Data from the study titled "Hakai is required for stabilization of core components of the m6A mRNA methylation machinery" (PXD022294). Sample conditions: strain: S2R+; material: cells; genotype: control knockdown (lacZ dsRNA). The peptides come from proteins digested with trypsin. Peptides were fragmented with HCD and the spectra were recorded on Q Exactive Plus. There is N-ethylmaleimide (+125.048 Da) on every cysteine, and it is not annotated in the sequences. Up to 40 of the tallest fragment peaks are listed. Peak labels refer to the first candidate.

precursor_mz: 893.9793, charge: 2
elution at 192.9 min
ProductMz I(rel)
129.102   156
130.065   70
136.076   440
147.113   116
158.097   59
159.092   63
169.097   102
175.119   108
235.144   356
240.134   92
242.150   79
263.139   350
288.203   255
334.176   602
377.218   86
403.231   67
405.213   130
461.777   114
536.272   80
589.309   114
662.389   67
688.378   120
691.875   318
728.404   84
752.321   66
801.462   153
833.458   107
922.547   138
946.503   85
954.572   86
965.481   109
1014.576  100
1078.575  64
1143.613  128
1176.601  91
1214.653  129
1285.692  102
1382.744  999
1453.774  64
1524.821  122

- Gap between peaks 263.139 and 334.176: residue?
  The gap is 71.037, which matches alanine (A), residue mass 71.037.

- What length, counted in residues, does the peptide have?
  The peptide is 16 residues long.

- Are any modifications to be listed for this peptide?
  No.

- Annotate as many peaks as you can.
  1382.744 -> y12, 334.176 -> b3, 136.076 -> Y immonium, 235.144 -> a2, 263.139 -> b2, 691.875 -> y12^2, 288.203 -> y2, 801.462 -> y6, 405.213 -> b4, 1214.653 -> y10, 1143.613 -> y9, 1524.821 -> y14, 688.378 -> y5, 589.309 -> y4, 175.119 -> y1, 169.097 -> int(AP), 1285.692 -> y11, 1014.576 -> y8, 240.134 -> int(AAP), 377.218 -> a4, 242.150 -> int(VAA), 403.231 -> y3, 1453.774 -> y13, 159.092 -> W immonium

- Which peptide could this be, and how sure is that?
  YVAAPAAENVIVWDLR, 0.99

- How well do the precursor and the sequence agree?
  Theory gives m/z 893.9780; the error is then +1.5 ppm.

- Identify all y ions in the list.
  y1, y2, y3, y4, y5, y6, y8, y9, y10, y11, y12, y13 and y14.

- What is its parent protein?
  GH01043p (Dmel\CG8064, Q9VE98), residues 38 to 53.

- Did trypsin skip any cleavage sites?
  Missed sites: 0.